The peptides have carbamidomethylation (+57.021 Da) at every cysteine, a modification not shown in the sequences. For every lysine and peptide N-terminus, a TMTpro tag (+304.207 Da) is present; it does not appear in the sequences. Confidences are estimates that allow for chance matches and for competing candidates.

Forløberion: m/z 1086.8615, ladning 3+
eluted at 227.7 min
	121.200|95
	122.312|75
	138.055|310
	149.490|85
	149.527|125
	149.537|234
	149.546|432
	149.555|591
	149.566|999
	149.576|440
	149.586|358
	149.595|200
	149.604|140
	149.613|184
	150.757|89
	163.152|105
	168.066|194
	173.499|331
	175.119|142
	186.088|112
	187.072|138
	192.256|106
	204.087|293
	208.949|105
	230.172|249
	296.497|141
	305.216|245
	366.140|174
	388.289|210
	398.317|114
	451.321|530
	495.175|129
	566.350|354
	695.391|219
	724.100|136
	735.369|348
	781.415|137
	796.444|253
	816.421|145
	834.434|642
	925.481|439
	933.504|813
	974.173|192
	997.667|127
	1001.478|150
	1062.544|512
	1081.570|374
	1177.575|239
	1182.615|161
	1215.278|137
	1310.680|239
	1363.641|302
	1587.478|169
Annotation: 451.321: y1 +K; 566.350: y2 +D; 695.391: y3 +E; 796.444: y4 +T; 925.481: y5 +E; 1081.570: y7 +GV; 1182.615: y8 +T; 1310.680: y10 +GA; 735.369: b3 +WED; 834.434: b4 +V; 933.504: b5 +V; 1062.544: b6 +E; 1177.575: b7 +D; 1363.641: b9 +GE; 816.421: b4-H2O; 186.088: int(GQ); 187.072: int(GE); 305.216: tag ion
Proposed sequence: WEDVVEDGEGQEASLGATGVETEDK - 99%
Molecular formula: C126[13C]14H218N30[15N]4O54; Theoretical neutral mass: 3257.5709 Da; Precursor error: -2.5 ppm; Share of listed intensity explained: 44%; Bond coverage: 14 of 24; From protein: Nestin (Nes, Q6P5H2)

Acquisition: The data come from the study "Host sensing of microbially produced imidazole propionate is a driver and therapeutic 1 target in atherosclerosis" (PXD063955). The sample was obtained from Mus musculus. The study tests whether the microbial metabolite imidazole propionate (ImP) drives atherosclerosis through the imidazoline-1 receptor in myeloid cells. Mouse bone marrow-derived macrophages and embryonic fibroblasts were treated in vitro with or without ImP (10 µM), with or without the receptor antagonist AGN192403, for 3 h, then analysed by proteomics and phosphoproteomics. Cleaved with trypsin. Measured on Orbitrap Fusion (HCD).